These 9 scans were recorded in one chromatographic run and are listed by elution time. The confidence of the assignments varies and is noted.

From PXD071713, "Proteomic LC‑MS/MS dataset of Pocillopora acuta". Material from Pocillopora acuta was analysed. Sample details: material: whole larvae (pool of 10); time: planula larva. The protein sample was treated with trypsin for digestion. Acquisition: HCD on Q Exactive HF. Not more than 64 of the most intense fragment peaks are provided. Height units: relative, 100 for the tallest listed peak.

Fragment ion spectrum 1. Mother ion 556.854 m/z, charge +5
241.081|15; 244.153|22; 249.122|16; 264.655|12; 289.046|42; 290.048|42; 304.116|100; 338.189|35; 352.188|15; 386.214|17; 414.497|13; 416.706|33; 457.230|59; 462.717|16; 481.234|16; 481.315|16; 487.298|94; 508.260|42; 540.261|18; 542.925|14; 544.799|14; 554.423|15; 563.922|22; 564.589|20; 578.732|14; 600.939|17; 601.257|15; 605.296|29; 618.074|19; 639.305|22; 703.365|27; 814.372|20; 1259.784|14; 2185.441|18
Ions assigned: 487.298 y_4; 244.153 y_4(2+); 508.260 y_9(2+); 605.296 y_11(2+); 563.922 y_15(3+); 457.230 b_3; 703.365 b_5; 352.188 b_5(2+); 416.706 b_6(2+); 481.234 b_7(2+)
Proposed peptide: YRHVFEEEGEFM[+15.9949]GHGYNGHPSKR selected as M+1 [fairly confident]
Share of listed intensity explained: 40%
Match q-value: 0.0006
Residues the ladder does not order: Y1-H3, V4-F5, G9-M12, G13-H14, G15-H19, P20-R23

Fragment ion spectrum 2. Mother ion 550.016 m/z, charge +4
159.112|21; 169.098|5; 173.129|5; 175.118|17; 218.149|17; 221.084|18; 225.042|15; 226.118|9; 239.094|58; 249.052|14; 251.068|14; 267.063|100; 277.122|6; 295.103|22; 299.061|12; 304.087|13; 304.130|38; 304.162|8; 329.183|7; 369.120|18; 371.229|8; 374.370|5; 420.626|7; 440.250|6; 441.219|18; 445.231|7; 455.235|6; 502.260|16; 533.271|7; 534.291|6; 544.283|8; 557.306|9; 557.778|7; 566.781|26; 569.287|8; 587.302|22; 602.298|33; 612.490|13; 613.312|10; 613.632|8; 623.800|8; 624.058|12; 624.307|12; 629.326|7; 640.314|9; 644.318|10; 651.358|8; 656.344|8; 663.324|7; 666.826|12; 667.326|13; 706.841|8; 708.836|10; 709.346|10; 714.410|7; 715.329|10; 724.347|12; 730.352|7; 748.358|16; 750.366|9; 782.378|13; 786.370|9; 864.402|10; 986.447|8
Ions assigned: 218.149 y_2; 502.260 y_9(2+); 566.781 y_10(2+); 602.298 y_11(2+); 666.826 y_12(2+); 371.229 b_3; 587.302 b_5; 750.366 b_6; 864.402 b_7; 329.183 y_3-18; 629.326 y_6-18; 557.778 y_10-18(2+); 715.329 y_13-17(2+); 440.250 b_4-18; 569.287 b_5-18; 667.326 y_12(2+) M+1
Proposed peptide: KLESEYNEAEERATQAEAK selected as M+1 [fairly confident]
Share of listed intensity explained: 24%
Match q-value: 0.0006
Source protein: Tropomyosin (pdam_00000811, A0A3M6TVE0)
Residues the ladder does not order: K1-E3, S4-E5, E11-E17, A18-K19

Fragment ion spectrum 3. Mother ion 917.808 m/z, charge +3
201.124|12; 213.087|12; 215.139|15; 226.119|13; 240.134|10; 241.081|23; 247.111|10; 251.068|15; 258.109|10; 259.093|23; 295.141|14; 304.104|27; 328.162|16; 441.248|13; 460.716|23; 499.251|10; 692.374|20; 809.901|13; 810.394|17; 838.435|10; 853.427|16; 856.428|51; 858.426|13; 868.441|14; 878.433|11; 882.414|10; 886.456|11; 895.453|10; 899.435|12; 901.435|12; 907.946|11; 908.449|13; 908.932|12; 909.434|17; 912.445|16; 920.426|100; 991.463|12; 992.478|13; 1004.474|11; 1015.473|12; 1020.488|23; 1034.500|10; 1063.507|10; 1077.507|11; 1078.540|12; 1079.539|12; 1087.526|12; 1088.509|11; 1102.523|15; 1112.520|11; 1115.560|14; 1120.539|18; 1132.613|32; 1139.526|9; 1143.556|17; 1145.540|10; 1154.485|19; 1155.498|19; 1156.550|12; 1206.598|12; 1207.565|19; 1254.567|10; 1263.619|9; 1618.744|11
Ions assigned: 920.426 y_8; 460.716 y_8(2+); 1120.539 y_10; 1207.565 y_11; 809.901 y_16(2+); 907.946 y_18(2+); 328.162 b_4; 441.248 b_5; 1132.613 b_13; 856.428 y_8-64; 1102.523 y_10-18; 899.435 y_18-17(2+); 499.251 internal PGGTVS; 908.449 y_18(2+) M+1
Proposed peptide: AAGQIPVNAGGPVPGGTVSSLPQGSQM[+15.9949]TR selected as M+1 [fairly confident]
Share of listed intensity explained: 34%
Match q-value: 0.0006
Residues the ladder does not order: A1-Q4, P6-G11, P12-V13, P14-V18, S20-L21, P22-R29

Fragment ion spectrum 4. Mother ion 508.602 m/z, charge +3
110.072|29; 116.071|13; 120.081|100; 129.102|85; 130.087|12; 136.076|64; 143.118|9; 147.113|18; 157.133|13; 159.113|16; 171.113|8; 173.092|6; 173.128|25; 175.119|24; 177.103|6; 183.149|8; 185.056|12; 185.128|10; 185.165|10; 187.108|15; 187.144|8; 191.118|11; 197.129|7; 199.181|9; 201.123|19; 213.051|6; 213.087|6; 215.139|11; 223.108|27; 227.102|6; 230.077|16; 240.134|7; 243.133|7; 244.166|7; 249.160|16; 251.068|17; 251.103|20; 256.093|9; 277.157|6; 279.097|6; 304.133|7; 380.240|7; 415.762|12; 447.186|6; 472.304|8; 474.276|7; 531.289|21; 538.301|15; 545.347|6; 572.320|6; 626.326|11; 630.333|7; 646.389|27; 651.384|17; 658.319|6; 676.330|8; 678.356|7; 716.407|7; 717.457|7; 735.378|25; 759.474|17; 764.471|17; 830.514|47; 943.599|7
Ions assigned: 175.119 y_1; 545.347 y_4; 646.389 y_5; 759.474 y_6; 380.240 y_6(2+); 830.514 y_7; 415.762 y_7(2+); 943.599 y_8; 472.304 y_8(2+); 230.077 b_2; 213.051 b_2-17; 136.076 immonium Y
Proposed peptide: DNADYIAITEKLR selected as M+2 [confident]
Share of listed intensity explained: 24%
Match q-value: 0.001
Source protein: Uncharacterized protein (pdam_00001018, A0A3M6T619)
Residues the ladder does not order: D1-N2, A3-Y5, E10-L12

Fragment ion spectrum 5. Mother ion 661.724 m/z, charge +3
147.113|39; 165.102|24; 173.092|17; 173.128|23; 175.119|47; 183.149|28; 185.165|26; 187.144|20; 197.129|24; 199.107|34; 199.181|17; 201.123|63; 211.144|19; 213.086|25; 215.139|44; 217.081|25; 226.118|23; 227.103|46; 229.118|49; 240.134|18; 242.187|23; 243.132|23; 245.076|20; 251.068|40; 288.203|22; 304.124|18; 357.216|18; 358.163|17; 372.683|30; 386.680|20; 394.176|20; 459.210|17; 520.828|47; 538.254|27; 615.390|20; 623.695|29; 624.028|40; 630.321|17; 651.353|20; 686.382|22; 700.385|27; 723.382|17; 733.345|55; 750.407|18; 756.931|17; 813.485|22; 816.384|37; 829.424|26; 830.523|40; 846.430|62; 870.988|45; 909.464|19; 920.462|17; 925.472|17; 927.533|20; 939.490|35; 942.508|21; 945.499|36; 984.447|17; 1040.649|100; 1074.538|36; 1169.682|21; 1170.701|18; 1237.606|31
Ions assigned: 147.113 y_1; 615.390 y_5; 830.523 y_7; 1040.649 y_9; 520.828 y_9(2+); 1169.682 y_10; 756.931 y_13(2+); 870.988 y_15(2+); 623.695 y_16(3+); 242.187 b_2; 357.216 b_3; 700.385 b_6; 813.485 b_7; 942.508 b_8; 925.472 b_8-17; 358.163 internal DLE; 459.210 internal DLET; 624.028 y_16(3+) M+1
Proposed peptide: IKDLETLEPLSKLQNLK selected as M+1 [confident]
Share of listed intensity explained: 30%
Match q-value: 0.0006
Residues the ladder does not order: E5-T6, P9-L10, S11-K12, L13-L16

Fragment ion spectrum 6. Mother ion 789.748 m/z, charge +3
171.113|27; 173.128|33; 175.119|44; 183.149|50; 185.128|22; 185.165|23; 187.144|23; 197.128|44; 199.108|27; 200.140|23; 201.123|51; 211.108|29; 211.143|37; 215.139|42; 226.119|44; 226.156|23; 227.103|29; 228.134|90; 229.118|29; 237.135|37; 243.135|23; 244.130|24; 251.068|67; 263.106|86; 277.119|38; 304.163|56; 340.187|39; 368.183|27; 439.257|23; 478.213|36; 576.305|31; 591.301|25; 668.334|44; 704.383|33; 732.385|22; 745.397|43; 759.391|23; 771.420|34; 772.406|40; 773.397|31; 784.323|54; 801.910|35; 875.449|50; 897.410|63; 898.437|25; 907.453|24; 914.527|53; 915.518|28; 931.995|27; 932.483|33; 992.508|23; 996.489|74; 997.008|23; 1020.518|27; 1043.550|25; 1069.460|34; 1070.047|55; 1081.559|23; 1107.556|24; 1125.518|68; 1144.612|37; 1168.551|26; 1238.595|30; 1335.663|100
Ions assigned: 478.213 y_4; 591.301 y_5; 704.383 y_6; 914.527 y_8; 1043.550 y_9; 1144.612 y_10; 773.397 y_14(2+); 801.910 y_15(2+); 875.449 y_16(2+); 931.995 y_17(2+); 1070.047 y_19(2+); 228.134 b_2; 244.130 y_2-18; 211.108 b_2-17; 200.140 a_2; 340.187 internal EPI
Proposed peptide: VQFELFGDTGKTEPILLSEDK selected as M+1 [confident]
Share of listed intensity explained: 25%
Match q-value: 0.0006
Source protein: PLAT domain-containing protein (pdam_00015588, A0A3M6TDQ9)
Residues the ladder does not order: V1-Q2, F3-E4, D8-K11, P14-I15, S18-K21

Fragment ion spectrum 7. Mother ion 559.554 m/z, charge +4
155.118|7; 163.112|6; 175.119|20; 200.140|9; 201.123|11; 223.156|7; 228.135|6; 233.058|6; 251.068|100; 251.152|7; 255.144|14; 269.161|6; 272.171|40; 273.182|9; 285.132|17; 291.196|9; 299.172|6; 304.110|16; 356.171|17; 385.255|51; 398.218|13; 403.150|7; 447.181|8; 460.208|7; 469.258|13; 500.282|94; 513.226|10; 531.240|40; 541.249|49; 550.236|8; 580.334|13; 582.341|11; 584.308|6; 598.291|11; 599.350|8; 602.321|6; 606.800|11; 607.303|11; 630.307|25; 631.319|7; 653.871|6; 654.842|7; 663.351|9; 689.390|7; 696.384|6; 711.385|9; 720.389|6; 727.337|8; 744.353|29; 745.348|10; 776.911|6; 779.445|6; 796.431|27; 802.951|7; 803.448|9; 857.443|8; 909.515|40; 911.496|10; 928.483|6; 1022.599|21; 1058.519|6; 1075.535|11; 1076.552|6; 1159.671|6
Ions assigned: 175.119 y_1; 272.171 y_2; 385.255 y_3; 500.282 y_4; 599.350 y_5; 803.448 y_14(2+); 460.208 b_4; 531.240 b_5; 630.307 b_6; 744.353 b_7; 857.443 b_8; 928.483 b_9; 1075.535 b_10; 606.800 b_11(2+); 663.351 b_12(2+); 255.144 y_2-17; 513.226 b_5-18; 727.337 b_7-17; 1058.519 b_10-17; 598.291 b_11-17(2+); 654.842 b_12-17(2+); 711.385 b_13-17(2+); 200.140 internal NL-28; 201.123 internal TV; 223.156 internal HI-28; 228.135 internal NL; 251.152 internal HI; 285.132 internal FH; 299.172 internal NLA; 356.171 internal AFH; 398.218 internal FHI; 469.258 internal LAFH; 607.303 b_11(2+) M+1
Proposed peptide: KSDEAVNLAFHILN[-17.0265]TVDIPR [doubtful]

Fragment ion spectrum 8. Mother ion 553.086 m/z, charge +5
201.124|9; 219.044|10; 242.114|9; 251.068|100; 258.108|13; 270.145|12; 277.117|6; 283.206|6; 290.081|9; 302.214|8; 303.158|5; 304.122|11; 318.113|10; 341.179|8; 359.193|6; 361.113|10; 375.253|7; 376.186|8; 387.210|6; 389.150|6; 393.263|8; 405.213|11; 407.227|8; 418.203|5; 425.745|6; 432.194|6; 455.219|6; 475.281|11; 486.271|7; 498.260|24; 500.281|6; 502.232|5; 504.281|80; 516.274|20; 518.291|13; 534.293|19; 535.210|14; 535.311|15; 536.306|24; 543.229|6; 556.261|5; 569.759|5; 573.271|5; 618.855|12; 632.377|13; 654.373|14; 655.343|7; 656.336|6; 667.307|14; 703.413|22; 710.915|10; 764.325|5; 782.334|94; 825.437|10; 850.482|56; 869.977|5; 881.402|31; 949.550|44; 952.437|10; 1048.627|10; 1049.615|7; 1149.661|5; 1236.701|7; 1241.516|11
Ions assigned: 407.227 y_3; 504.281 y_4; 632.377 y_5; 703.413 y_6; 850.482 y_7; 425.745 y_7(2+); 949.550 y_8; 475.281 y_8(2+); 1048.627 y_9; 1149.661 y_10; 1236.701 y_11; 618.855 y_11(2+); 654.373 y_12(2+); 710.915 y_13(2+); 405.213 b_3; 667.307 b_5; 782.334 b_6; 881.402 b_7; 952.437 b_8; 569.759 b_10(2+); 1241.516 b_11; 486.271 y_4-18; 764.325 b_6-18; 201.124 internal TV; 219.044 internal DC; 258.108 internal AAD; 277.117 internal FE; 290.081 internal ADC; 318.113 internal DCV; 359.193 internal ASTV; 389.150 internal ADCV
Proposed peptide: KFEFDDVAADCVLASTVVFAKPPYK selected as M+1 [fairly confident]
Source protein: Uncharacterized protein (pdam_00002946, A0A3M6U8U5)

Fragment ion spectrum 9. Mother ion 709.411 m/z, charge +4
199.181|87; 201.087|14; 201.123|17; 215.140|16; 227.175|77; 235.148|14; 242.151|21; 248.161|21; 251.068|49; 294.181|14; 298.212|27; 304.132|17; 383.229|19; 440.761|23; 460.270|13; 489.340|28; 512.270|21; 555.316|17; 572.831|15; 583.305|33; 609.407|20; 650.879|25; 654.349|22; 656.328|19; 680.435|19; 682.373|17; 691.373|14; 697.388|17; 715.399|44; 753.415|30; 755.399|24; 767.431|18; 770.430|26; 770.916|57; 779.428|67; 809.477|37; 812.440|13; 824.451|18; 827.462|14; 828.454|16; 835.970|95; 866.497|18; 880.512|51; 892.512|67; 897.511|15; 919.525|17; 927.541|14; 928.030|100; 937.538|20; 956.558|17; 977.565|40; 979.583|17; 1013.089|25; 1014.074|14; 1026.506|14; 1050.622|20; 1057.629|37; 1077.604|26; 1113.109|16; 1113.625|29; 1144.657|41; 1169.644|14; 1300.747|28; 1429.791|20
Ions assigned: 248.161 y_2; 489.340 y_4; 1057.629 y_9; 1144.657 y_10; 572.831 y_10(2+); 1300.747 y_12; 650.879 y_12(2+); 1429.791 y_13; 715.399 y_13(2+); 779.428 y_14(2+); 835.970 y_15(2+); 892.512 y_16(2+); 928.030 y_17(2+); 977.565 y_18(2+); 1013.089 y_19(2+); 1077.604 y_20(2+); 227.175 b_2; 298.212 b_3; 680.435 b_7; 809.477 b_8; 880.512 b_9; 979.583 b_10; 1050.622 b_11; 770.430 y_14-18(2+); 770.916 y_14-17(2+); 827.462 y_15-17(2+); 919.525 y_17-17(2+); 199.181 a_2; 201.087 internal AE; 215.140 internal TL; 242.151 internal LQ; 383.229 internal LAPT; 512.270 internal PTLAE; 583.305 internal PTLAEA; 697.388 internal PKDLDK
Proposed peptide: ILAPTLAEAVALLQEGVSPKDLDKLTK selected as M+1 [confident]
Share of listed intensity explained: 70%
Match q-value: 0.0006
Residues the ladder does not order: P4-A7, G16-V17, P19-D23, K24-L25, T26-K27